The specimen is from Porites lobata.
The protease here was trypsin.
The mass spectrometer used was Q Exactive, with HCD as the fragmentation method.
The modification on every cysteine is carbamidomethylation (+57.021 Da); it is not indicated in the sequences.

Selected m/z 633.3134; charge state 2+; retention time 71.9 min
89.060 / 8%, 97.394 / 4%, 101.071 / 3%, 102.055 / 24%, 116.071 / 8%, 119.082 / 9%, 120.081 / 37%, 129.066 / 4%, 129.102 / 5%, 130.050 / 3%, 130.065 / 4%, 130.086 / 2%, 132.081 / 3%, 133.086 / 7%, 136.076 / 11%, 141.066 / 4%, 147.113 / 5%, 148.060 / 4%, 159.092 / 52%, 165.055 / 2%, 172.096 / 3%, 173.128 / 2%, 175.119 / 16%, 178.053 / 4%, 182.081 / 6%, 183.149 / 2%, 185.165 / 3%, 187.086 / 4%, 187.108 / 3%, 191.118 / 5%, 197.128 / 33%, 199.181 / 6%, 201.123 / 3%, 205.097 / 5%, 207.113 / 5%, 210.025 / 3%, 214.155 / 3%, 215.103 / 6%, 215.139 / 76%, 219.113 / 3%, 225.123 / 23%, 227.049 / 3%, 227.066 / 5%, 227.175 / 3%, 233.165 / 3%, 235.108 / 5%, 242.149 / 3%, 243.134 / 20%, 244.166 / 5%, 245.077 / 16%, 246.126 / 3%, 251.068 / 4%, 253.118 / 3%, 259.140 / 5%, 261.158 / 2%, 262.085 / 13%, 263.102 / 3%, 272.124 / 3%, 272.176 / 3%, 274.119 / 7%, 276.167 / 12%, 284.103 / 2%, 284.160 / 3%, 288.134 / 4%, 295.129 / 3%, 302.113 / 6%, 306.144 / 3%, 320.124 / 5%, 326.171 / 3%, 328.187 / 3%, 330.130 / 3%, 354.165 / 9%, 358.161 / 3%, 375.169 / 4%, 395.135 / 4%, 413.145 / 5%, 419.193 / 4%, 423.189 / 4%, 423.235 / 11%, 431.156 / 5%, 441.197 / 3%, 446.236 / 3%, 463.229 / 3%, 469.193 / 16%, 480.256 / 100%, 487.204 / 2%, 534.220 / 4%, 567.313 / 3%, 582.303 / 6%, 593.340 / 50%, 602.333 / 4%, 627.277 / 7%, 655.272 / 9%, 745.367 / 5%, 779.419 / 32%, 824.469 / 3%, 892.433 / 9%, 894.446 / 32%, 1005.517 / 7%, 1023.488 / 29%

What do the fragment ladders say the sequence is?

Precursor m/z = 633.3134, charge = 2+, neutral mass = 1264.612 Da.

y ions, from the C-terminus, starting at water plus a proton (19.018):
y1 175.119: +156.101 = R
y2 276.167: +101.048 = T
y3 423.235: +147.068 = F
y4 480.256: +57.021 = G
y5 593.340: +113.084 = L/I
y6 779.419: +186.079 = W
y7 894.446: +115.027 = D
y8 1023.488: +129.042 = E
Mass difference, last y ion to MH+: 242.13 = a gap that may be E + L/I, or K + N (this step gives no order)

Stepping through the b ions from the N-terminus, beginning from a proton (1.007):
b2 243.134: +242.127 = a gap that may be E + L/I, or K + N (this step gives no order)
b4 487.204: +244.070 = a gap that may be D + E, or M(+15.99) + P (this step gives no order)

From these steps alone: <242.127>EDWLGFTR. Leu and Ile weigh the same, so both are written L.

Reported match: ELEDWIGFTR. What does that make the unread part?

242.127: EL, 242.127 by calculation
Its calculated mass is 1264.609 Da, and the precursor gives 1264.612.

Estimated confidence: 99%
What each peak is:
m/z 480.256: y4
m/z 215.139: a2
m/z 159.092: imm W
m/z 593.340: y5
m/z 120.081: imm F
m/z 779.419: y6
m/z 894.446: y7
m/z 1023.488: y8
m/z 102.055: a1
m/z 225.123: b2-H2O
m/z 243.134: b2
m/z 245.077: internal ED
m/z 469.193: b4-H2O
m/z 175.119: y1
m/z 276.167: y2
m/z 423.235: y3
m/z 354.165: b3-H2O
m/z 655.272: b5-H2O
m/z 274.119: internal DW-CO
m/z 302.113: internal DW
m/z 259.140: y2-NH3
m/z 431.156: internal EDW
m/z 205.097: internal GF
m/z 227.066: internal ED-H2O
m/z 413.145: internal EDW-H2O
m/z 288.134: internal GFT-H2O
m/z 463.229: y4-NH3
m/z 306.144: internal GFT
m/z 358.161: internal LED
m/z 487.204: b4